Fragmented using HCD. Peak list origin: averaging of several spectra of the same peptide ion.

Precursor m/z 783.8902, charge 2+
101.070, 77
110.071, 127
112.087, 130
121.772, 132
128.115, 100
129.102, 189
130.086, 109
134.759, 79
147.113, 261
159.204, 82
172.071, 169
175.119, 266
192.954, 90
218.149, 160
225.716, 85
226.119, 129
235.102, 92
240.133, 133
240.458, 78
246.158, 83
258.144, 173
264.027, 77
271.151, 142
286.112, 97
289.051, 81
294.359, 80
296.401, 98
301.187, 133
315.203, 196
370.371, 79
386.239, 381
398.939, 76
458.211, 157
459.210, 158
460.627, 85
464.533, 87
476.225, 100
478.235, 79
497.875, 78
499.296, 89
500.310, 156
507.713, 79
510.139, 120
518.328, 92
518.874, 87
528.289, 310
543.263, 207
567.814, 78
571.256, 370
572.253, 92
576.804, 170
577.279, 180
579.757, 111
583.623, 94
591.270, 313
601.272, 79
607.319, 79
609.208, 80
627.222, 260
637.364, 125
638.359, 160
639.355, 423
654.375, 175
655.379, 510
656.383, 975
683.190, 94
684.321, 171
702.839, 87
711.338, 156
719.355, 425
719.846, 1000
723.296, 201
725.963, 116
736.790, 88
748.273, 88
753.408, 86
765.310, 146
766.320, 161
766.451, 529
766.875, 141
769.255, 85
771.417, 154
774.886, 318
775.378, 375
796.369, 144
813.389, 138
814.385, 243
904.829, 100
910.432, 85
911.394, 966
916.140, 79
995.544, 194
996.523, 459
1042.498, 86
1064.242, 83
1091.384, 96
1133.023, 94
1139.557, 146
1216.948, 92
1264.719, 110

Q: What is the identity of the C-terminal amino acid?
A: K = lysine.

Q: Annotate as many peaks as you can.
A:
immonium Q	101.070
immonium R-17	112.087
y1-18	129.102
y1-17	130.086
y1	147.113
b3	172.071
y2	218.149
PAA internal	240.133
b4	286.112
y4	386.239
a6	543.263
b6	571.256
b6 13C	572.253
b11^2+	591.270
y6-17	639.355
y6	656.383
y7	771.417
precursor-18^2+	774.886
precursor-17^2+	775.378
b8	796.369
b9	911.394
y9	996.523

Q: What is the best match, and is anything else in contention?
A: GGGNERPQN(+0.98)NRPAAK [high]

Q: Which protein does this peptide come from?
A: Protein YhgF (yhgF, P46837), residues 733 to 747.

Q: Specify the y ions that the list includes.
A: y1, y2, y4, y6, y7 and y9.

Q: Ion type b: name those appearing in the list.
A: b3, b4, b6, b8, b9 and b11.

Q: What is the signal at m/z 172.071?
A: m/z 172.071, ion b3, the first 3 residues (GGG), charge 1+.